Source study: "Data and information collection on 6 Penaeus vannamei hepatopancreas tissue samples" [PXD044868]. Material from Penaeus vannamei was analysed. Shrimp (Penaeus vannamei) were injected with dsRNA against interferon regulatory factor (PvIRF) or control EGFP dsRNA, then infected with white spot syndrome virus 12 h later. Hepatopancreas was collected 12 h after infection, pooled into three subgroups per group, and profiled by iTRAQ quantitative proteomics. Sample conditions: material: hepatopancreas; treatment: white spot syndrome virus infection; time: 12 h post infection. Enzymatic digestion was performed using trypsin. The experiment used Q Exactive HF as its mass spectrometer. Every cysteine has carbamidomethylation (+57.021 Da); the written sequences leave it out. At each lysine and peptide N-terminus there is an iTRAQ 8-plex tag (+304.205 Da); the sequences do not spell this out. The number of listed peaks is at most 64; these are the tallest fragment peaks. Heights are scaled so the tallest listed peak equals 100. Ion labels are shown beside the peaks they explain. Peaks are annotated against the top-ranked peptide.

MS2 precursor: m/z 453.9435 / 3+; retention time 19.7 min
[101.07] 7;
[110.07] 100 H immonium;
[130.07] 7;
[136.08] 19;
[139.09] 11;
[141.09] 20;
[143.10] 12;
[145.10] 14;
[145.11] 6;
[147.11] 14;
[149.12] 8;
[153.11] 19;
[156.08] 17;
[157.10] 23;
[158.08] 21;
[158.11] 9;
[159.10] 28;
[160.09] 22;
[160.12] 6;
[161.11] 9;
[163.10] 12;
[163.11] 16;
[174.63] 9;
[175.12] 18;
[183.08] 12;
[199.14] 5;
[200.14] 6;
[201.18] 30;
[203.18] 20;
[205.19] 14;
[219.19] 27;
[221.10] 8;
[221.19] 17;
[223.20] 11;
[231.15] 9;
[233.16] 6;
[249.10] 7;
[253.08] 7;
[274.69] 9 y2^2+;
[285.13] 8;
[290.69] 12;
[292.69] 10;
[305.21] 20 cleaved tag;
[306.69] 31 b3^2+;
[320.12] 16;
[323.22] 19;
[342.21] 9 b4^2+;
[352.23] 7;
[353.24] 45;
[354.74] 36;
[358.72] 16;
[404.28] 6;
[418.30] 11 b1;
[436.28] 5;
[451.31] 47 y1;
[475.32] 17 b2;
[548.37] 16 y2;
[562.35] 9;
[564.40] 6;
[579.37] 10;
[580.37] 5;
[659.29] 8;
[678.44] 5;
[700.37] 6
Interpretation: LGHAEPK
Chance of being right: 0.95
PTMs: only the fixed ones
Elemental formula: C47[13C]14H102N16[15N]2O16
Monoisotopic mass: 1358.8132 Da
Precursor error: -3.3 ppm
Intensity explained: 26%
Backbone bonds with an ion: 6 of 6
Protein match: RCC1-like domain-containing protein (C7M84_020022, A0A423SDC0)
Organism: Penaeus vannamei